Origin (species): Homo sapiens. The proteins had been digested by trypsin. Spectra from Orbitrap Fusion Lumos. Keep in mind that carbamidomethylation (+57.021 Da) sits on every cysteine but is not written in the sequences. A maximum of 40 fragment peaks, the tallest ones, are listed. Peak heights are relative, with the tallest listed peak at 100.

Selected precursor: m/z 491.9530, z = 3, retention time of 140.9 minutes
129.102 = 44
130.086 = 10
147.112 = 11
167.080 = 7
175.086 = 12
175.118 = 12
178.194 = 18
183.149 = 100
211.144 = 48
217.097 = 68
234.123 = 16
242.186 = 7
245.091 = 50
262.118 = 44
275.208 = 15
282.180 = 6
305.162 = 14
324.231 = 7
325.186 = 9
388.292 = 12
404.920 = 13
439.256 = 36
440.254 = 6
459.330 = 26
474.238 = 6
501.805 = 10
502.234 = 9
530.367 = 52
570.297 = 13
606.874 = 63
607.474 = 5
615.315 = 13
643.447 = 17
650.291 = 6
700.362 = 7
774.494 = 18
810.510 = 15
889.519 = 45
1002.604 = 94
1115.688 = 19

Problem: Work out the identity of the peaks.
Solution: 147.112 y1, 275.208 y2, 388.292 y3, 459.330 y4, 530.367 y5, 643.447 y6, 774.494 y7, 889.519 y8, 1002.604 y9, 501.805 y9²⁺, 1115.688 y10, 606.874 y11²⁺, 404.920 y11³⁺, 262.118 b2, 700.362 b6, 129.102 y1-H2O, 130.086 y1-NH3, 245.091 b2-NH3, 234.123 a2, 183.149 internal PI-CO, 211.144 internal PI, 242.186 internal LK, 324.231 internal PIL, 325.186 internal NPI, 439.256 internal PILD, 570.297 internal PILDM

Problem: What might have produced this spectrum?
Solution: FNPILDMLAALKK
Confidence: very high
Next best: none close